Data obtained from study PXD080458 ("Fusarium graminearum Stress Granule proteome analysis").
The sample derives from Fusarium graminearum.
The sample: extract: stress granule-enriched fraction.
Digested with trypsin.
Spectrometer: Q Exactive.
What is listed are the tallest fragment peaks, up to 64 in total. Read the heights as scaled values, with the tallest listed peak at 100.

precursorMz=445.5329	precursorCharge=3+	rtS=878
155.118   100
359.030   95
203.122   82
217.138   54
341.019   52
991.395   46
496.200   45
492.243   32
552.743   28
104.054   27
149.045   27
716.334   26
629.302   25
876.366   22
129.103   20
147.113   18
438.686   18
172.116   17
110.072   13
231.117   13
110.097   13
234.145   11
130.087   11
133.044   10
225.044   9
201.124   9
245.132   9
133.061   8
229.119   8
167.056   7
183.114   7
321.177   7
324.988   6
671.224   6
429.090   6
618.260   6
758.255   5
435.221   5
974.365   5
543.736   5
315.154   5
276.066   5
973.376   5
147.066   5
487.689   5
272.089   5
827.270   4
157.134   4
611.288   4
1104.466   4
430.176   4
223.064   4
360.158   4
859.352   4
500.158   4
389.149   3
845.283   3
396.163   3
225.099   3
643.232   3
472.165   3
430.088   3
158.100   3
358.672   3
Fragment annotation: 147.113 is y_1 +K; 234.145 is y_2 +S; 321.177 is y_3 +S; 435.221 is y_4 +N; 492.243 is y_5 +G; 629.302 is y_6 +H; 315.154 is y_6²⁺; 716.334 is y_7 +S; 358.672 is y_7²⁺; 876.366 is y_8 +C[Carbamidomethyl]; 438.686 is y_8²⁺; 991.395 is y_9 +D; 496.200 is y_9²⁺; 552.743 is y_10²⁺ +I; 618.260 is y_11²⁺ +M; 231.117 is b_2 +VM; 129.103 is y_1-H2O; 130.087 is y_1-NH3; 611.288 is y_6-H2O; 430.176 is y_8-NH3²⁺; 973.376 is y_9-H2O; 974.365 is y_9-NH3; 487.689 is y_9-NH3²⁺; 543.736 is y_10-H2O²⁺; 203.122 is a_2; 201.124 is int(ID-CO); 217.138 is int(MI-CO); 225.099 is int(SH); 229.119 is int(ID); 245.132 is int(MI); 276.066 is int(DC[Carbamidomethyl]); 360.158 is int(MID); 389.149 is int(IDC[Carbamidomethyl]); 396.163 is int(SHGN); 500.158 is int(DC[Carbamidomethyl]SH); 104.054 is imm. M; 110.072 is imm. H; 133.044 is imm. C(cam)
Top candidate: VMIDC[Carbamidomethyl]SHGNSSK
Estimated probability: 0.99
Mods: carbamidomethylation on C5; Precursor error: +1.0 ppm; Share of listed intensity explained: 60%; Bond coverage: 11 of 11; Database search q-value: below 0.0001; Organism: Gibberella zeae; Observed mass: 1333.577 Da; Residues whose order the peaks leave open: none